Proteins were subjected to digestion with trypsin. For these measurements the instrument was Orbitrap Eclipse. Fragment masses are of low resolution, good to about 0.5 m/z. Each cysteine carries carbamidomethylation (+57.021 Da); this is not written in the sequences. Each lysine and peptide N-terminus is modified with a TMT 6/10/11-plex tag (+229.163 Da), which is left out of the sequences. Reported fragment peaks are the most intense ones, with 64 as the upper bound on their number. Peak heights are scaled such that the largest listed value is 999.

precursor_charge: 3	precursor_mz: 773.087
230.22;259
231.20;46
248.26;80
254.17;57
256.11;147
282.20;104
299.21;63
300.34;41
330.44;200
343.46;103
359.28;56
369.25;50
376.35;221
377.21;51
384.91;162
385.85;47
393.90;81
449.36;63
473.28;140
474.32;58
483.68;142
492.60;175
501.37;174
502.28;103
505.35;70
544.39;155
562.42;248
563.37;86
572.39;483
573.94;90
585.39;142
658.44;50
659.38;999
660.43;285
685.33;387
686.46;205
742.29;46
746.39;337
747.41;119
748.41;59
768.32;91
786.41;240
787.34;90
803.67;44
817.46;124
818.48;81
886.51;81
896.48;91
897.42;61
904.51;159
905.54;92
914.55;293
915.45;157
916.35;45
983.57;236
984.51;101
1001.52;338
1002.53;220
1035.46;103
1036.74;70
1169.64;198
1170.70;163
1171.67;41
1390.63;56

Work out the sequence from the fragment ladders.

The precursor has m/z 773.087 and charge 3+, which gives a neutral mass of 2316.239 Da.

y ions in order from the C-terminus, measured from water plus a proton (19.018):
y1 376.35: +357.33 = K(+229.16)
y2 505.35: +129.00 = E
y3 562.42: +57.07 = G
y4 659.38: +96.96 = P
y5 746.39: +87.01 = S
y6 817.46: +71.07 = A
y7 904.51: +87.05 = S
y8 1035.46: +130.95 = M
From the last y ion up to MH+: 1281.79 = unidentified residues

From the N-terminus, the b series, with one proton (1.007) as its origin:
b2 473.28: +472.27 = a gap, perhaps D + Q, or E + N, or G + W, or R + S, after taking off the terminal +229.16
b3 572.39: +99.11 = V
b4 685.33: +112.94 = L/I
b5 786.41: +101.08 = T
b6 914.55: +128.14 = Q
b7 1001.52: +86.97 = S
b9 1169.64: +168.12 = a gap, perhaps A + P

The complement of y 1035.46 lies 113.15 from b 1169.64: L/I

Reading, N- to C-terminus: (472.27 Da)VLTQS(168.12 Da)LMSASPGEK (unresolved stretches are given as masses). Mass does not tell L from I, so L stands for either.

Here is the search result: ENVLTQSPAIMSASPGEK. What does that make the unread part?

472.27 = [TMT6plex]-EN (calculated 472.248)
168.12 = PA (calculated 168.090)
The whole peptide comes to 2316.240 Da, against 2316.239 measured.

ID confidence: very high, 99%
Annotated peaks: 330.44 = y4^2 | 343.46 = b4^2 | 376.35 = y1 | 377.21 = y1 iso1 | 393.90 = b5^2 | 473.28 = b2 | 474.32 = b2 iso1 | 505.35 = y2 | 544.39 = a3 or y3-18 | 562.42 = y3 | 563.37 = y3 iso1 | 572.39 = b3 | 585.39 = b9^2 | 659.38 = y4 | 660.43 = y4 iso1 | 685.33 = b4 | 686.46 = b4 iso1 | 746.39 = y5 | 747.41 = y5 iso1 | 786.41 = b5 | 787.34 = b5 iso1 | 817.46 = y6 | 818.48 = y6 iso1 | 886.51 = y7-18 or a6 | 896.48 = b6-18 | 904.51 = y7 | 905.54 = y7 iso1 | 914.55 = b6 | 915.45 = b6 iso1 | 983.57 = b7-18 | 1001.52 = b7 | 1002.53 = b7 iso1 | 1035.46 = y8 | 1169.64 = b9 | 1170.70 = b9 iso1